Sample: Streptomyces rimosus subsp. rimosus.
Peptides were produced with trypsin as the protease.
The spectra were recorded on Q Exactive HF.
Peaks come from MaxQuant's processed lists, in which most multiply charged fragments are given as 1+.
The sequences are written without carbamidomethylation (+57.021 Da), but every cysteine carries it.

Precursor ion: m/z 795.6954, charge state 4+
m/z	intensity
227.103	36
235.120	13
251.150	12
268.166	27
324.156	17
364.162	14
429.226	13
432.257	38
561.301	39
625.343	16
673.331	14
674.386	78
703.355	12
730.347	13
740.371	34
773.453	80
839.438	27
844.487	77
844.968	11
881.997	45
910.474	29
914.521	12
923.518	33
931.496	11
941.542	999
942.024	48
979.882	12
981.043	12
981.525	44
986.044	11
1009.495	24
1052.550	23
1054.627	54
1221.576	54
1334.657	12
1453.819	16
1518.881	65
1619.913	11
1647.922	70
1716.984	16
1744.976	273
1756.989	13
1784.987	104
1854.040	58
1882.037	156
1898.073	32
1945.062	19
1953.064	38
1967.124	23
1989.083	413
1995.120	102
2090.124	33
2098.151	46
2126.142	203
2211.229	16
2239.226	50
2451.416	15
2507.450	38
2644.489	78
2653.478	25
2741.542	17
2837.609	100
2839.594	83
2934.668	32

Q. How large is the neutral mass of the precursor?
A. Subtract 1.00728 from the m/z and multiply the result by 4: 3178.752 Da.

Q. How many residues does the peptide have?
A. The peptide is 29 residues long.

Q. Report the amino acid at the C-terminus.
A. R = arginine.

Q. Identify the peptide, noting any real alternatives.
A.
- [Acetyl]-TTPPPHGPEITLRPLLPEHLPAVLELGSR [0.99]

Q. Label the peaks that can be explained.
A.
y_4	432.257
y_5	561.301
y_6	674.386
y_7	773.453
y_8	844.487
y_9	941.542
y_10	1054.627
y_23	2507.450
y_24	2644.489
y_25	2741.542
y_25^3	914.521
b_6	673.331
b_7	730.347
b_16^2	881.997
b_18	1989.083
b_19	2126.142
b_20	2239.226
b_2-18	227.103
b_3-18	324.156
b_16-18	1744.976
b_18-18^2	986.044
a_19	2098.151
a_20	2211.229
int PH	235.120
int HL	251.150
int PAV	268.166
int PEH	364.162
int PPPH	429.226

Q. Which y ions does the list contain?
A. y4, y5, y6, y7, y8, y9, y10, y23, y24 and y25.

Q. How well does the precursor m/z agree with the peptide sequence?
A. From the calculated m/z, 795.6948, an error of +0.7 ppm follows.